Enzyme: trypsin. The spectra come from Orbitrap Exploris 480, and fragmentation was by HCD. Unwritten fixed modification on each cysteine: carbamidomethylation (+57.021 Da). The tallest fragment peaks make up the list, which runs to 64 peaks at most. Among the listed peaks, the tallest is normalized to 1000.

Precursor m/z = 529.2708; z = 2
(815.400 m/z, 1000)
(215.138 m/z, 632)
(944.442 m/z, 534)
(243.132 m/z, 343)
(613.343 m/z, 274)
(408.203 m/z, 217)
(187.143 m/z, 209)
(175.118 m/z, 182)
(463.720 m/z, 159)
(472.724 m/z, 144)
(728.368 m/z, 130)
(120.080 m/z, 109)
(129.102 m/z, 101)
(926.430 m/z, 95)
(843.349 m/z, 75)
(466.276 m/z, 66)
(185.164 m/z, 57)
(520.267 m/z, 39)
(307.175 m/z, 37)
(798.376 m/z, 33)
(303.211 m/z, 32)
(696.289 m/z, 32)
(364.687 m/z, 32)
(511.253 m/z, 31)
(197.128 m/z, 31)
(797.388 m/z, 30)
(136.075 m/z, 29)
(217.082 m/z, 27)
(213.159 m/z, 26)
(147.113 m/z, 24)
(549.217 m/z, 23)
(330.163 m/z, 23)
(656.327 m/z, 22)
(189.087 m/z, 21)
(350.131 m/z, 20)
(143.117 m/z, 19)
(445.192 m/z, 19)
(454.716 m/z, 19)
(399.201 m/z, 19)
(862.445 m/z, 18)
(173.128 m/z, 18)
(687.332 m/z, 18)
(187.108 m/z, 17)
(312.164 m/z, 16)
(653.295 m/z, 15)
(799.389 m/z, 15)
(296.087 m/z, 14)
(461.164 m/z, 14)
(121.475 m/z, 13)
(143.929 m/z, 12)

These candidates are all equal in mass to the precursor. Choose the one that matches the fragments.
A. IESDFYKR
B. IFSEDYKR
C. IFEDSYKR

Option A.

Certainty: 99%
Peaks accounted for: [(175.118, "y(1) +R"), (303.211, "y(2) +K"), (466.276, "y(3) +Y"), (613.343, "y(4) +F"), (307.175, "y(4)^2+"), (728.368, "y(5) +D"), (364.687, "y(5)^2+"), (815.400, "y(6) +S"), (408.203, "y(6)^2+"), (944.442, "y(7) +E"), (472.724, "y(7)^2+"), (243.132, "b(2) +IE"), (330.163, "b(3) +S"), (445.192, "b(4) +D"), (797.388, "y(6)-H2O"), (798.376, "y(6)-NH3"), (399.201, "y(6)-H2O^2+"), (926.430, "y(7)-H2O"), (463.720, "y(7)-H2O^2+"), (215.138, "a(2)"), (189.087, "int. ES-CO"), (217.082, "int. ES"), (350.131, "int. SDF"), (120.080, "Imm-F"), (136.075, "Imm-Y")]